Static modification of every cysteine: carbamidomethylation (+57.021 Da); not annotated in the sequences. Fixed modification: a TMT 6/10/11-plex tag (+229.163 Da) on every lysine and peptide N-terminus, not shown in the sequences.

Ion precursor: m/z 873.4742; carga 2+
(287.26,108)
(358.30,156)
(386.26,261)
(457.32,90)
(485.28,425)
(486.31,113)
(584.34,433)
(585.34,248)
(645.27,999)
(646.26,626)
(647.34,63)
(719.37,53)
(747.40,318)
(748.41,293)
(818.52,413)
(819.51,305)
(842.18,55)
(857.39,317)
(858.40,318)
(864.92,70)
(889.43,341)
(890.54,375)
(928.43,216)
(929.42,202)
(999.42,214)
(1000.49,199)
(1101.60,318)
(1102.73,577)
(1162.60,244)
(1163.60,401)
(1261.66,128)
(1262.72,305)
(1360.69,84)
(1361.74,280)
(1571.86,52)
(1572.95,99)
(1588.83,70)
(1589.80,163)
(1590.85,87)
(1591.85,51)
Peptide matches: {"GVVVYAAPDGGGVAER": "almost certain"}
Chemical formula: C74[13C]4H125N20[15N]O24; Calculated mass: 1744.9311 Da; Explained intensity: 52%; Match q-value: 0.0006; From protein: Phosphatidylinositol-4-phosphate 5-kinase (PAPYR_4355, A0ABQ8UMC9); Position in protein: 120-135; Protein's organism: Paratrimastix pyriformis; Neutral mass: 1744.934 Da; Order not fixed by the main ion series: P8-D9, G10-E15
Ion assignments:
y7: 645.27
y9: 857.39
y10: 928.43
y11: 999.42
y12: 1162.60
y13: 1261.66
y14: 1360.69
b1: 287.26
b2: 386.26
b3: 485.28
b4: 584.34
b5: 747.40
b6: 818.52
b7: 889.43
b9: 1101.60
b15: 1571.86
a2: 358.30
a3: 457.32
a5: 719.37
b3 13C: 486.31

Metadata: The biological material was derived from Paratrimastix pyriformis. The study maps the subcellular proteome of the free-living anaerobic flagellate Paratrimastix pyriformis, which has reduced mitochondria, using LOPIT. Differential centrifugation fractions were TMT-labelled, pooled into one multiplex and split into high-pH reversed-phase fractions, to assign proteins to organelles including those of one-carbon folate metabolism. Conditions of this sample: material: cells; tmt channels: differential centrifugation subcellular fractions (LOPIT). Protease: trypsin. Mass spectrometer: Orbitrap Fusion. Fragmentation method: CID. Fragment masses are of low resolution, good to about 0.5 m/z.